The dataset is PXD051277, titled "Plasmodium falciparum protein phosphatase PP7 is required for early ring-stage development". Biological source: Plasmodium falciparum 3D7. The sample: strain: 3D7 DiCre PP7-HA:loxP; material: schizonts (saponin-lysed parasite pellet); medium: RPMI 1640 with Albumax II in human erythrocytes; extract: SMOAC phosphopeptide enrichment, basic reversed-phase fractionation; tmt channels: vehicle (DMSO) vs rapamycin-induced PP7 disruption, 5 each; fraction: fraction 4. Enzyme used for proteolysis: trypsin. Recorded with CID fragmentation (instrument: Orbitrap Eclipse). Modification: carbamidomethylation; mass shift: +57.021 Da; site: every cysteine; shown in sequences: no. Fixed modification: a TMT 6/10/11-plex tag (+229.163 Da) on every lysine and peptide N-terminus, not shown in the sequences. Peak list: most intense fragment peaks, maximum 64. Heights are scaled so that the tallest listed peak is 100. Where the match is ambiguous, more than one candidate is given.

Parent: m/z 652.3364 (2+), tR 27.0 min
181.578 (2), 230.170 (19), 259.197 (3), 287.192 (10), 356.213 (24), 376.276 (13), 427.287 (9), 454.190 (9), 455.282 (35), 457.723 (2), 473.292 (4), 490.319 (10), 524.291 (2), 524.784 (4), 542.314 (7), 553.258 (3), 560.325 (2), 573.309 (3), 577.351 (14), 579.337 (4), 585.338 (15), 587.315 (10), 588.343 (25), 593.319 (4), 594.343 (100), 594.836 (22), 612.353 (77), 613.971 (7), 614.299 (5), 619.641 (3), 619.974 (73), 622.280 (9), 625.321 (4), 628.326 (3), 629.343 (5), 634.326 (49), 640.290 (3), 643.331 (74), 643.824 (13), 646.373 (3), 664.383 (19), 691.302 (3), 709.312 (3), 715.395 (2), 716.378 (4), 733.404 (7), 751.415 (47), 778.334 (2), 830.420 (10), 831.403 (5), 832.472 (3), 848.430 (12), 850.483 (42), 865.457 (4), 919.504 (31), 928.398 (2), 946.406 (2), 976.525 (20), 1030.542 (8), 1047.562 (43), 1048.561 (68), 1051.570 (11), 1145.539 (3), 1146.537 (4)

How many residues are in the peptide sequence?
Residue count: 8.

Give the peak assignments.
y_1 = 376.276; y_2 = 490.319; y_3 = 577.351; y_4 = 664.383; y_5 = 751.415; y_6 = 850.483; b_1 = 287.192; b_2 = 454.190; b_3 = 553.258; b_4 = 640.290; b_7 = 928.398; y_2-NH3 = 473.292; y_3-NH3 = 560.325; y_4-H2O = 646.373; y_5-H2O = 733.404; y_6-H2O = 832.472; y_7-H3PO4 = 919.504; b_2-H3PO4 = 356.213; b_3-H3PO4 = 455.282; b_4-H3PO4 = 542.314; b_4-H2O = 622.280; b_5-H3PO4 = 629.343; b_5-H2O = 709.312; b_6-H3PO4 = 716.378; b_7-H3PO4 = 830.420; a_1 = 259.197; p-H2O(2+) = 643.331; p-NH3(2+) = 643.824; whole tag = 230.170

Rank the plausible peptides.
  GS[+79.9663]VSSSNK (99%)

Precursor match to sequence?
The m/z should be 652.3366 in theory, so the error is -0.3 ppm.

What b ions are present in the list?
b1, b2, b3, b4 and b7.

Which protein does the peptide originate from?
Peroxiredoxin (PF3D7_1027300, Q8IJD0), residues 326 to 333.